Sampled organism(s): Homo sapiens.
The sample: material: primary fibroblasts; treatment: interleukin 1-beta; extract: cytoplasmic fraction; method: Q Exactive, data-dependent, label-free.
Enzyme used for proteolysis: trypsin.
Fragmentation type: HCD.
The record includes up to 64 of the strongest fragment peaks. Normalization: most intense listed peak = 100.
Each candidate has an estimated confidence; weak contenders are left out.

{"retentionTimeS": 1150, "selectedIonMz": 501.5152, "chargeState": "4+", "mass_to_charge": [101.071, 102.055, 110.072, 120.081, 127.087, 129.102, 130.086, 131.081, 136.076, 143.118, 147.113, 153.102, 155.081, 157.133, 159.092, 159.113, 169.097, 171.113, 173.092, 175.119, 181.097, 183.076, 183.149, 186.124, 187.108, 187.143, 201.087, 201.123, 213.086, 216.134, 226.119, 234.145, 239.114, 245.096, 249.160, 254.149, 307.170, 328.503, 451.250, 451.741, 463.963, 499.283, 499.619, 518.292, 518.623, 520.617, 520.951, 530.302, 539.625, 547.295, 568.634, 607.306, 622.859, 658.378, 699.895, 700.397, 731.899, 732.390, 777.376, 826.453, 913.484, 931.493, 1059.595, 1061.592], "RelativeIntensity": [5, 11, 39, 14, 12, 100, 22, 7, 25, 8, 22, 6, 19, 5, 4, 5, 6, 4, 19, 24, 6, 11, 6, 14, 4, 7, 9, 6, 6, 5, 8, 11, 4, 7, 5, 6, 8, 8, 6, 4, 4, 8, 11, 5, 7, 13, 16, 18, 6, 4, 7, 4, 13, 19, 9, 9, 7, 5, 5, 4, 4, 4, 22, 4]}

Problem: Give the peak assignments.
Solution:
147.113,y(1) +K
234.145,y(2) +S
1059.595,y(9)
530.302,y(9)^2
622.859,y(11)^2 +GK
658.378,y(12)^2 +A
731.899,y(13)^2 +M[Oxidation]
520.617,y(14)^3 +P
539.625,y(15)^3 +G
568.634,y(16)^3 +S
201.087,b(2) +EA
129.102,y(1)-H2O
130.086,y(1)-NH3
216.134,y(2)-H2O
699.895,y(13)-CH4SO^2
183.076,b(2)-H2O
102.055,a(1)
173.092,a(2)
101.071,Imm-Q
120.081,Imm-F
520.951,y(14)^3 isotope
700.397,y(13)-CH4SO^2 isotope

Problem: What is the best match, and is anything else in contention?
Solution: EAVSGPM[Oxidation]AGKPFRPQSLSK 99%

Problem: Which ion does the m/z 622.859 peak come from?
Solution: That's y(11)^2 at m/z 622.859, in other words the last 11 residues (GKPFRPQSLSK), charge 2+.

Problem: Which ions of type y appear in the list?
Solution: y1, y2, y9, y11, y12, y13, y14, y15 and y16.

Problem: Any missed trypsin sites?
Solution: None.

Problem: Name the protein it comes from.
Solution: Uncharacterized protein FLJ45252 (Q6ZSR9), residues 270 to 288.